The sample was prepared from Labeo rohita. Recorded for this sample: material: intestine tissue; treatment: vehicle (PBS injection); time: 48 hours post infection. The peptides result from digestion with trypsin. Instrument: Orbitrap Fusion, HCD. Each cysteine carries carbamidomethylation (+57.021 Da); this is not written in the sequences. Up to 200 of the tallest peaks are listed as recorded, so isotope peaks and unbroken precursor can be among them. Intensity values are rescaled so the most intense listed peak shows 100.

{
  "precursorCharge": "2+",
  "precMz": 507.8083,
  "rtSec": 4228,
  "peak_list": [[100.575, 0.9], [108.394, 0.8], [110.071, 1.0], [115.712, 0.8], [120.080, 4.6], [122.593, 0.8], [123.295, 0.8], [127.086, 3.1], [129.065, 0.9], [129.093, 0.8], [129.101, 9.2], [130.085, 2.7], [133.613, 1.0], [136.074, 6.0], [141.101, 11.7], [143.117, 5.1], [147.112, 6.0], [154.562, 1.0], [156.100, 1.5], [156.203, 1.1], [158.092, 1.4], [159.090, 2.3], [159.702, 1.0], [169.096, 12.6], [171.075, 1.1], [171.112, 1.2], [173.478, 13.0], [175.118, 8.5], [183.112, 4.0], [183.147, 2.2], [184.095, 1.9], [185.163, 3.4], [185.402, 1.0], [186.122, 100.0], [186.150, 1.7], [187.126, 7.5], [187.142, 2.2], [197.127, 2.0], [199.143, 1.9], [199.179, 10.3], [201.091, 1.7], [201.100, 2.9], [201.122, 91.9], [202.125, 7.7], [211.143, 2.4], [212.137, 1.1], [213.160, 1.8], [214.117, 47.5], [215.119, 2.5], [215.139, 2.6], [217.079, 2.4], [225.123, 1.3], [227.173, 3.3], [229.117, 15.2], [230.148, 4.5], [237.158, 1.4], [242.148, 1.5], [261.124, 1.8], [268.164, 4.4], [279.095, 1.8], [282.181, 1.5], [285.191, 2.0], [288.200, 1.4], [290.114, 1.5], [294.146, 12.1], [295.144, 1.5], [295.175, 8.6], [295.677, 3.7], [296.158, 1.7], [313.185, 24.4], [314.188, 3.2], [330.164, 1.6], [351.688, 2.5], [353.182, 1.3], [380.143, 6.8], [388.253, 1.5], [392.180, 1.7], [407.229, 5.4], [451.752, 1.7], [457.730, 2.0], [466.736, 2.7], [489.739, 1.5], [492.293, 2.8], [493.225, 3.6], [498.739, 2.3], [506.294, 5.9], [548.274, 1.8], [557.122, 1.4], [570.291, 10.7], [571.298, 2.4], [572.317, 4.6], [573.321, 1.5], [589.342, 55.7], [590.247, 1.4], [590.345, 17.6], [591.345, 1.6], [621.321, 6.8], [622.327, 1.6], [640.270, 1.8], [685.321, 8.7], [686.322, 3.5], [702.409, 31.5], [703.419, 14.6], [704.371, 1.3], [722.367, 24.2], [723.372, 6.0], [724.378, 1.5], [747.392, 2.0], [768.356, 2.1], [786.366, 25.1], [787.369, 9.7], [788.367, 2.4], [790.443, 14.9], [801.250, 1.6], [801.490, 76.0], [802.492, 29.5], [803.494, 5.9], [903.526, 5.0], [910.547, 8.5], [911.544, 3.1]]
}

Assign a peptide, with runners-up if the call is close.
NVVLPAVFR
Posterior probability: 0.90
Not ruled out: n/a

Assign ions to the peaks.
* 120.080 = imm(F)
* 141.101 = int(PA-CO)
* 143.117 = int(AV-CO)
* 158.092 = y1-NH3
* 169.096 = int(PA)
* 171.112 = int(AV)
* 175.118 = y1
* 183.147 = int(LP-CO)
* 185.163 = int(VL-CO)
* 186.122 = a2
* 187.126 = a2 13C
* 199.143 = int(VV)
* 211.143 = int(LP)
* 213.160 = int(VL)
* 214.117 = b2
* 215.119 = b2 13C
* 268.164 = int(PAV)
* 282.181 = int(LPA)
* 285.191 = a3
* 295.175 = y5 2+
* 295.677 = y5 2+ 13C
* 296.158 = b3-NH3
* 313.185 = b3
* 314.188 = b3 13C
* 492.293 = y4
* 572.317 = y5-NH3
* 573.321 = y5-NH3 13C
* 589.342 = y5
* 590.345 = y5 13C
* 591.345 = y5 13C2
* 801.490 = y7
* 802.492 = y7 13C
* 803.494 = y7 13C2